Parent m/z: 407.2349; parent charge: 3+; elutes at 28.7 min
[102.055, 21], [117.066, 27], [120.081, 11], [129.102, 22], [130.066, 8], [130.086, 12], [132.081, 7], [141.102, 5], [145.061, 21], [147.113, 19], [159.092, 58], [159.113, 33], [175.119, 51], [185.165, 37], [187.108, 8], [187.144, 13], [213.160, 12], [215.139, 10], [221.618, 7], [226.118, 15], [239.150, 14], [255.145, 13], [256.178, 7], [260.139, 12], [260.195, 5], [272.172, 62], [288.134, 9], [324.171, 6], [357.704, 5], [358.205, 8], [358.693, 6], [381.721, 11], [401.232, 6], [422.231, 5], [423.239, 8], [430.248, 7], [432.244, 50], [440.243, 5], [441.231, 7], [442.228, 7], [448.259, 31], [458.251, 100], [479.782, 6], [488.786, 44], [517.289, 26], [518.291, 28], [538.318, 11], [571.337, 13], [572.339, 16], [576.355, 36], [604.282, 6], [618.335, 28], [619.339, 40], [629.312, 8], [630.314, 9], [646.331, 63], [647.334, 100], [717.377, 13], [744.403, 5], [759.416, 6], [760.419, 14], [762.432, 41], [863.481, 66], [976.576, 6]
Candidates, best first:
1) GSVITWKGMLK [99%]
Elemental formula: C56H94N14O14S
Theoretical neutral mass: 1218.6795 Da
Precursor error: +2.8 ppm
Explained intensity: 36%
Bonds covered: 8 of 10
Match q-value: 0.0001
Protein match: Glycosyl hydrolase (Amuc_1120, B2UR61)
Location: 209-219
Taxon: Akkermansia muciniphila
Interpreted peaks: a2 = 117.066; y1-H2O = 129.102; y1-NH3 = 130.086; b2 = 145.061; y1 = 147.113; Imm-W = 159.092; b3-H2O = 226.118; y2 = 260.195; y6(2+) = 381.721; parent-H2O(3+) = 401.232; y7-H2O(2+) = 423.239; y4-H2O = 430.248; y7(2+) = 432.244; y4 = 448.259; y8-H2O(2+) = 479.782; y8(2+) = 488.786; y9(2+) = 538.318; y5 = 576.355; y6 = 762.432; y7 = 863.481
Probably co-isolated: VRFNEIWPR, 3+, precursor 406.23. Ions: y1 = 175.119; b2 = 256.178; y2 = 272.172; y3 = 458.251; b4 = 517.289; y4 = 571.337; b5 = 646.331; b6 = 759.416

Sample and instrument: Sample source (organism): Akkermansia muciniphila ATCC BAA-835. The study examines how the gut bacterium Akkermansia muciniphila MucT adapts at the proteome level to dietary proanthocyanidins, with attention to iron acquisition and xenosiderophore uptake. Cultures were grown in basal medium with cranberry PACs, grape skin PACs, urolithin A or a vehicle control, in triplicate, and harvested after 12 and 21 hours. Experimental condition: strain: MucT (ATCC BAA-835); material: cells; medium: basal medium; treatment: vehicle control; time: 12 h. The proteins had been digested by trypsin. Acquired on Orbitrap Exploris 480 with HCD.